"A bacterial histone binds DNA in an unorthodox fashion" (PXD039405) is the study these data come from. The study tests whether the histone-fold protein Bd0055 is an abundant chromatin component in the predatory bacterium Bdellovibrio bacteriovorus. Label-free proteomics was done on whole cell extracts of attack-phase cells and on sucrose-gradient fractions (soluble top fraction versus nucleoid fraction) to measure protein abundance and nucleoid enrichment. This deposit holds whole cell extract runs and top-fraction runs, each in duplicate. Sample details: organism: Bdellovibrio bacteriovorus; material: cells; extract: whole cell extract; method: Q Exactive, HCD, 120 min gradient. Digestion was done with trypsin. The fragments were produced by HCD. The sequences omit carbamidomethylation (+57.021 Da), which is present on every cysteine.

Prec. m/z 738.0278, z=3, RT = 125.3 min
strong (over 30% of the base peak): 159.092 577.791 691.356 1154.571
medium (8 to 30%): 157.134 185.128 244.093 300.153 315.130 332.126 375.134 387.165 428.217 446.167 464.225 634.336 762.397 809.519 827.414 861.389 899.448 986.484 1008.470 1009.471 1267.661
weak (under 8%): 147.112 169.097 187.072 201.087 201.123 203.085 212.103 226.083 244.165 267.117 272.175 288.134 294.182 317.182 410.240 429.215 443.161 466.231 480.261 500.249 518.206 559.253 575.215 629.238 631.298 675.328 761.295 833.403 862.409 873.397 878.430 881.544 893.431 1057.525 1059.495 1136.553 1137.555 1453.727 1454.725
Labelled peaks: 147.11 y1 +K, 294.18 y2 +F, 480.26 y3 +W, 691.36 y5 +PN, 762.40 y6 +A, 899.45 y7 +H, 986.48 y8 +S, 1057.53 y9 +A, 1154.57 y10 +P, 577.79 y10++, 1267.66 y11 +L, 634.34 y11++, 1453.73 y12 +W, 827.41 y14++ +AE, 185.13 b2 +IA, 300.15 b3 +D, 428.22 b4 +Q, 559.25 b5 +M, 1136.55 y10-H2O, 1137.56 b10-H2O, 157.13 a2, 169.10 int. PA, 187.07 int. AD, 201.09 int. AE, 203.09 int. MA, 212.10 int. PN, 244.09 int. DQ, 315.13 int. ADQ, 332.13 int. MAE, 375.13 int. DQM, 387.17 int. AEW, 429.22 int. EWL, 446.17 int. ADQM, 464.23 int. PASHA, 500.25 int. AEWL, 518.21 int. MAEW, 159.09 immonium W, 1454.73 y12 M+1
Call: IADQMAEWLPASHAPNWFK
Conf.: very high, 99%
Not ruled out: none close
Calculated monoisotopic mass: 2211.0571 Da
Neutral mass: 2211.062 Da